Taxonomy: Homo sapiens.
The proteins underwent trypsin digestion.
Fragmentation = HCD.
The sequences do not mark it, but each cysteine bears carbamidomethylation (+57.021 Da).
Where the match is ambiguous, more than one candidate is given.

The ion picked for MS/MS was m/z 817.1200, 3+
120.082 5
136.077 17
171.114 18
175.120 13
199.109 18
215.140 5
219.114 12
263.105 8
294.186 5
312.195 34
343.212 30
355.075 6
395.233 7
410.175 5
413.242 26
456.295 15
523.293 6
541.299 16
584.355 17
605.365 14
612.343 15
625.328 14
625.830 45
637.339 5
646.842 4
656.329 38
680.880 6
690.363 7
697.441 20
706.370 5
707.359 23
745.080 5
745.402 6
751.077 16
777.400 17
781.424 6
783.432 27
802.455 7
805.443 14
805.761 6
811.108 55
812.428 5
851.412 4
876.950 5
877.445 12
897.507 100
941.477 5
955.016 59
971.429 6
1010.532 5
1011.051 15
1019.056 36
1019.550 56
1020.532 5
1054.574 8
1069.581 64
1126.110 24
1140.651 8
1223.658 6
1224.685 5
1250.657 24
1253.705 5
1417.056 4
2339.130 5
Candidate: TPLTQDPASITDN[+0.9840]LLQLPARRK
Match confidence: about even
Close rivals: TPLTQDPASITDNLLQ[+0.9840]LPARRK [about even]
From protein: Splicing factor ESS-2 homolog (ESS2, Q96DF8) | Organism: Homo sapiens | Precursor neutral mass: 2448.338 Da
Fragment annotation, taking the likeliest candidate: 605.365 is y10²⁺, 897.507 is y16²⁺, 955.016 is y17²⁺ +D, 1019.056 is y18²⁺ +Q, 1069.581 is y19²⁺ +T, 1126.110 is y20²⁺ +L, 783.432 is y21³⁺ +P, 199.109 is b2 +TP, 312.195 is b3 +L, 413.242 is b4 +T, 541.299 is b5 +Q, 656.329 is b6 +D, 1010.532 is y18-NH3²⁺, 294.186 is b3-H2O, 395.233 is b4-H2O, 523.293 is b5-H2O, 171.114 is a2, 811.108 is p-H2O³⁺, 215.140 is int. LT, 1019.550 is y18²⁺+i